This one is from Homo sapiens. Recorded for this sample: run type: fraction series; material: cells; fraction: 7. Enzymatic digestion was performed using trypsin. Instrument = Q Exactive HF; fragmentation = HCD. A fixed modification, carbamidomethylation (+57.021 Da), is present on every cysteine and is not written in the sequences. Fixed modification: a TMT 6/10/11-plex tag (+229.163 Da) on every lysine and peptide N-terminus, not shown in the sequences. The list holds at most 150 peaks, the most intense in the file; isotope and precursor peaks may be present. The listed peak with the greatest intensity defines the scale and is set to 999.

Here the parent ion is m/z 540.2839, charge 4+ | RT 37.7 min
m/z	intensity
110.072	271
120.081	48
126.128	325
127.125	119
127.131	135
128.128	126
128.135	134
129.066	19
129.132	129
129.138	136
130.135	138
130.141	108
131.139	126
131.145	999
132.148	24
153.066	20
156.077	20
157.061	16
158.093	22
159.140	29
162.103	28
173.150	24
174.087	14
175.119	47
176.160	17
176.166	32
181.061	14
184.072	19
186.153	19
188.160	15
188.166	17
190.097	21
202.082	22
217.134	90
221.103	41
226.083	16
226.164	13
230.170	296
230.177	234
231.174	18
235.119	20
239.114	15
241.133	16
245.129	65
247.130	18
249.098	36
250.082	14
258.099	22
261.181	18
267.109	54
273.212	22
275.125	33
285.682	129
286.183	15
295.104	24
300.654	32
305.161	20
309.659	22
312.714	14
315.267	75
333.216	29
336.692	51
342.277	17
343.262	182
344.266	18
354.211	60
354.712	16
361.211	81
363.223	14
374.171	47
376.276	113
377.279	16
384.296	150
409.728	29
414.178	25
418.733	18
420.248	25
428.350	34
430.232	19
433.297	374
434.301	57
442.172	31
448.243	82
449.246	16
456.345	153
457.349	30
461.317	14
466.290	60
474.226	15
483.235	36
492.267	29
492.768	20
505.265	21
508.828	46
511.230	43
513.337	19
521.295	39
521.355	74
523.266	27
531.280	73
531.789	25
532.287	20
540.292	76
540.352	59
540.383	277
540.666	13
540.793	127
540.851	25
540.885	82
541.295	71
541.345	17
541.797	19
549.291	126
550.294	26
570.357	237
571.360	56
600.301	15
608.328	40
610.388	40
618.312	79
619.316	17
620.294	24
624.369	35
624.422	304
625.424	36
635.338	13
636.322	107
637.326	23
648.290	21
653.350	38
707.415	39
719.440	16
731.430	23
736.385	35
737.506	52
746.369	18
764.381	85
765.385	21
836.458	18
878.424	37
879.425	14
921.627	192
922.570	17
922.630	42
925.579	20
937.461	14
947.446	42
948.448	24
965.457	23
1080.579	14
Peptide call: MSTSQNSIPFEHHGK - 99%
Theoretical neutral mass: 2157.1043 Da
Bond coverage: 14 of 14
Source protein: Isoform 2 of Casein kinase I isoform delta (CSNK1D, P48730-2)
Species: Homo sapiens
Measured neutral mass: 2157.106 Da
Residues whose order the peaks leave open: none
Interpreted peaks: 376.276 y1, 433.297 y2, 570.357 y3, 285.682 y3²⁺, 707.415 y4, 354.211 y4²⁺, 836.458 y5, 418.733 y5²⁺, 492.267 y6²⁺, 1080.579 y7, 361.211 b1, 448.243 b2, 549.291 b3, 636.322 b4, 764.381 b5, 878.424 b6, 965.457 b7, 409.728 y5-H2O²⁺, 531.789 y7-H2O²⁺, 430.232 b2-H2O, 531.280 b3-H2O, 618.312 b4-H2O, 746.369 b5-H2O, 947.446 b7-H2O, 333.216 a1, 420.248 a2, 521.295 a3, 608.328 a4, 736.385 a5, 937.461 a7, 374.171 internal PFE, 414.178 internal FEH, 511.230 internal PFEH, 648.290 internal PFEHH, 110.072 imm(H), 120.081 imm(F), 230.170 tag ion, 126.128 reporter, 127.125 reporter, 127.131 reporter, 128.128 reporter, 128.135 reporter, 129.132 reporter, 129.138 reporter, 130.135 reporter, 130.141 reporter, 131.139 reporter, 131.145 reporter, 132.148 reporter 13C, 231.174 tag ion 13C, 286.183 y3²⁺ 13C, 354.712 y4²⁺ 13C, 377.279 y1 13C, 434.301 y2 13C, 449.246 b2 13C, 492.768 y6²⁺ 13C, 532.287 y7-H2O²⁺ 13C, 550.294 b3 13C, 571.360 y3 13C, 619.316 b4-H2O 13C, 637.326 b4 13C, 765.385 b5 13C, 879.425 b6 13C, 948.448 b7-H2O 13C